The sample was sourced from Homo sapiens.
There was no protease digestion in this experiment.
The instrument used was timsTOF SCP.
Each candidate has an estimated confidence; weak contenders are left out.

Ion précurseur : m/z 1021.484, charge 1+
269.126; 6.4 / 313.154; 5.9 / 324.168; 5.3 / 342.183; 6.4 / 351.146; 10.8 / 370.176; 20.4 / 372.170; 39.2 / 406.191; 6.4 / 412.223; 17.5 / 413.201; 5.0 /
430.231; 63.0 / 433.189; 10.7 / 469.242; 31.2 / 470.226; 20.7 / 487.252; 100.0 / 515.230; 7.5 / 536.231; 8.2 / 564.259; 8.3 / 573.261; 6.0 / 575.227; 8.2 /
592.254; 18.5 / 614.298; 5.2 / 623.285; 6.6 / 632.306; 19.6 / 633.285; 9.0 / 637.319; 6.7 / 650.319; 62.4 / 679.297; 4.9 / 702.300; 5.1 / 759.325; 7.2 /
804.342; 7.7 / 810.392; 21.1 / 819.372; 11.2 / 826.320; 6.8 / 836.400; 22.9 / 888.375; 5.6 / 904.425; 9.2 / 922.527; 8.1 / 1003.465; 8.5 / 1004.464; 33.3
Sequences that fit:
#1 GQWYGPNTV	0.99
Chemical formula: C47H64N12O14
Theoretical neutral mass: 1020.4665 Da
Matched intensity: 77%
Backbone bonds with an ion: 4 of 8
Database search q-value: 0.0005
Protein match: Cysteine protease ATG4B (ATG4B, Q9Y4P1)
Protein positions: 140-148
Taxon: Homo sapiens
Precursor neutral mass: 1020.477 Da
Order not shown by the fragments: G1-Q2, P6-V9
Labelled peaks:
269.126,internal GPN
313.154,internal PNT
370.176,internal GPNT
372.170,b3
412.223,y4-H2O
413.201,y4-NH3
430.231,y4
469.242,y5-H2O
470.226,y5-NH3
487.252,y5
564.259,a5
575.227,b5-NH3
592.254,b5
632.306,y6-H2O
633.285,y6-NH3
650.319,y6
819.372,y7-NH3
836.400,y7
1003.465,precursor-H2O
1004.464,precursor-NH3